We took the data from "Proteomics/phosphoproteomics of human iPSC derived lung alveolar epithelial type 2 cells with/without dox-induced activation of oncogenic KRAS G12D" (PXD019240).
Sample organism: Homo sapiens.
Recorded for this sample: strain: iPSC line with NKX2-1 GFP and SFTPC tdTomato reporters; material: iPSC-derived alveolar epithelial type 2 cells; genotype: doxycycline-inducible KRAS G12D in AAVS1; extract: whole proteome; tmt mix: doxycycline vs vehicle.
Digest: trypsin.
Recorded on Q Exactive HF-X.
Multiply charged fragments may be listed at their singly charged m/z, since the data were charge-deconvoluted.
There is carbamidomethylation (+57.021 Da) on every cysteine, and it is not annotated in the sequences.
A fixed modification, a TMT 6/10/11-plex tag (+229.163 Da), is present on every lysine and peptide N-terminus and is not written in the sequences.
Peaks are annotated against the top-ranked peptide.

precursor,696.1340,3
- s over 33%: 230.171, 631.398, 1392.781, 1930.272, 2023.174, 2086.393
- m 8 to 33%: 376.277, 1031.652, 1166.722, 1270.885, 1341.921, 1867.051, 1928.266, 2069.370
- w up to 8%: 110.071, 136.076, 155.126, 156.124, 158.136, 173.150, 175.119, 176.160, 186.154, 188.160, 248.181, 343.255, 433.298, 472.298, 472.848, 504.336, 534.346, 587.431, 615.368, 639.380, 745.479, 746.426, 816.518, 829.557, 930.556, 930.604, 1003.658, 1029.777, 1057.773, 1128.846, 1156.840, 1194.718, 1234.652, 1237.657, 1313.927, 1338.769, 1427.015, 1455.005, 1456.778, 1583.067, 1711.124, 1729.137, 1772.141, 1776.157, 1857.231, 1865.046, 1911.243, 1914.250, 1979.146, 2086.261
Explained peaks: y_1 (376.277); y_2 (504.336); y_4 (745.479); y_5 (816.518); y_6 (930.556); b_1 (587.431); b_2(2+) (472.848); b_3 (1057.773); b_4 (1156.840); b_5 (1270.885); b_6 (1341.921); b_7 (1455.005); b_8 (1583.067); b_9 (1711.124); y_3-NH3 (615.368); a_3 (1029.777); a_4 (1128.846); a_6 (1313.927); a_7 (1427.015); parent (2086.393); cleaved tag (230.171)
Possible identities: {"KKLVNAIQQK": "90%"}
Mods: only the fixed ones
Molecular formula: C84[13C]16H176N20[15N]4O22
Mass error: -0.4 ppm
Share of listed intensity explained: 41%
Bonds covered: 9 of 9
Order not shown by the fragments: none